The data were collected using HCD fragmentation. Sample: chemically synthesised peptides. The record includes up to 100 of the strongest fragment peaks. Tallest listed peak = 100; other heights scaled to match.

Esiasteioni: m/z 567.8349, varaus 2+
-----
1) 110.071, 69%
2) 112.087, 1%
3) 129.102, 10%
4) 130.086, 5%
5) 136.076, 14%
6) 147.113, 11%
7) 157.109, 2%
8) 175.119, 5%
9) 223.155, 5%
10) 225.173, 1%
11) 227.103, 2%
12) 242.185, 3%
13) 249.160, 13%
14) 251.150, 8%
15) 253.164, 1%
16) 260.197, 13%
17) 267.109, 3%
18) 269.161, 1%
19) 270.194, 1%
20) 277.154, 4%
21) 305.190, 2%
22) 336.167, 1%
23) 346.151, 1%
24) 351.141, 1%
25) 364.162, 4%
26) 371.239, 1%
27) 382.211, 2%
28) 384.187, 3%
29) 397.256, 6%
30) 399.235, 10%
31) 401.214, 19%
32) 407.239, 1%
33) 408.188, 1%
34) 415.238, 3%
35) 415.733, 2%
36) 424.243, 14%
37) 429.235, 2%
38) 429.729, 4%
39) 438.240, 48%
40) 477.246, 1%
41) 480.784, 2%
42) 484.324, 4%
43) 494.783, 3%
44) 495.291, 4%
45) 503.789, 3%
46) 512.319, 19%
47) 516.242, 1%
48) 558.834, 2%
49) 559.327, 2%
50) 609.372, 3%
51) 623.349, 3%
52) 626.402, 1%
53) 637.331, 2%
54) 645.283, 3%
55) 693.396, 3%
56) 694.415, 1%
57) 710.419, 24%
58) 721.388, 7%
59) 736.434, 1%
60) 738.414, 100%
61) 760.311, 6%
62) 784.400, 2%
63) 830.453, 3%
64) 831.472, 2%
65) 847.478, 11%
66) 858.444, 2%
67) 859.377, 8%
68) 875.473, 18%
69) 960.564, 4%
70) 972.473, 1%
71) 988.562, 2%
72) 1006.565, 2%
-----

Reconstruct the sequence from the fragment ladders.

For the precursor at m/z 567.8349 in charge state 2+, the neutral mass is 1133.655 Da.

y fragments, read from the C-terminus, starting with one water and one proton (19.018):
y1 147.113: +128.095 = K
y2 260.197: +113.084 = L/I
y3 397.256: +137.059 = H
y5 623.349: +226.093 = a gap that may be E + P (this step gives no order)
y6 736.434: +113.085 = L/I
MH+ minus the last y ion: 398.23 = a gap, not read here

Reading the b ions from the N-terminus, with a proton (1.007) as the start:
b2 270.194: +269.187 = a gap that may be L/I + R (this step gives no order)
b3 399.235: +129.041 = E
b4 512.319: +113.084 = L/I
b5 609.372: +97.053 = P
b6 738.414: +129.042 = E
b7 875.473: +137.059 = H
b8 988.562: +113.089 = L/I
Final b -> MH+ less water: 128.09 = K

That gives <gap 269.187>ELPEHLK; these steps do not settle the rest. Any L could be I.

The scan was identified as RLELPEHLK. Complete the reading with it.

269.187 = RL (calculated 269.185)
Peptide mass: 1133.656 Da (calculated).

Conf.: very high, 99%
Assignments: 110.071 = immonium H | 112.087 = immonium R-NH3 | 129.102 = y(1)-H2O | 130.086 = y(1)-NH3 | 147.113 = y(1) | 223.155 = internal-HL-CO | 227.103 = internal-PE | 242.185 = y(2)-H2O | 251.150 = internal-HL | 253.164 = b(2)-NH3 | 260.197 = y(2) | 267.109 = internal-EH | 270.194 = b(2) | 305.190 = b(5)^2 | 346.151 = internal-PEH-H2O | 364.162 = internal-PEH | 371.239 = a(3) | 382.211 = b(3)-NH3 | 397.256 = y(3) | 399.235 = b(3) | 429.235 = b(7)-H2O^2 | 429.729 = b(7)-NH3^2 | 438.240 = b(7)^2 | 477.246 = internal-LPEH | 480.784 = y(8)-H2O^2 | 484.324 = a(4) | 494.783 = b(8)^2 | 495.291 = b(4)-NH3 | 512.319 = b(4) | 558.834 = prec-H2O^2 | 559.327 = prec-NH3^2 | 609.372 = b(5) | 623.349 = y(5) | 710.419 = a(6) | 721.388 = b(6)-NH3 | 736.434 = y(6) | 738.414 = b(6) | 847.478 = a(7) | 858.444 = b(7)-NH3 | 875.473 = b(7) | 960.564 = a(8) | 988.562 = b(8)
Looks chimeric with: YLVDEDPER (2+, m/z 568.27): 175.119 = y(1) | 277.154 = b(2) | 401.214 = y(3) | 516.242 = y(4) | 645.283 = y(5) | 760.311 = y(6) | 859.377 = y(7)